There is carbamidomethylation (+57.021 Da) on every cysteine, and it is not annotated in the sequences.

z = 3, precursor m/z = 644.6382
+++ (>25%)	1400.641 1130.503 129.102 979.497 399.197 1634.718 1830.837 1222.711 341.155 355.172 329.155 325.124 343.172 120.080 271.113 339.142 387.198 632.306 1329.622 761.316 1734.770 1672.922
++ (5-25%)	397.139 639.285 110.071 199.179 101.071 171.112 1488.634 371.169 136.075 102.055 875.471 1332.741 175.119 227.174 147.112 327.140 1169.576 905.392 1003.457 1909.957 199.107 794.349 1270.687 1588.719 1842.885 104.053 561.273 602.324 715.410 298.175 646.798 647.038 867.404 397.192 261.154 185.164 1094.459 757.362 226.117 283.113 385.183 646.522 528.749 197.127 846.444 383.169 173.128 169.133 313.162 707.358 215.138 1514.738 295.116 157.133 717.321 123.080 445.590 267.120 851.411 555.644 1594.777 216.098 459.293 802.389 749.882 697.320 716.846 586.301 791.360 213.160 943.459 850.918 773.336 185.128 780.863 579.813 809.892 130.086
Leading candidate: TPVLEDFPQNDDEKER
P(correct): 0.99
Formula: C82H126N22O32
Theoretical neutral mass: 1930.8908 Da
Fragment matches: 101.071 is Imm-Q | 102.055 is Imm-E | 120.080 is Imm-F | 171.112 is a2 | 175.119 is y1 | 199.107 is b2 | 298.175 is b3 | 639.285 is y10(2+) | 761.316 is y12(2+) | 773.336 is y6-H2O | 791.360 is y6 | 802.389 is b7 | 867.404 is y14(2+) | 905.392 is y7 | 1130.503 is y9 | 1634.718 is y13 | 1830.837 is y15

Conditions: The study covers Homo sapiens and Mus musculus. Recorded for this sample: method: HCD, Orbitrap MS/MS peak list (MaxQuant). The proteins had been digested by trypsin. The software merged each recognised isotope cluster into one peak at charge 1.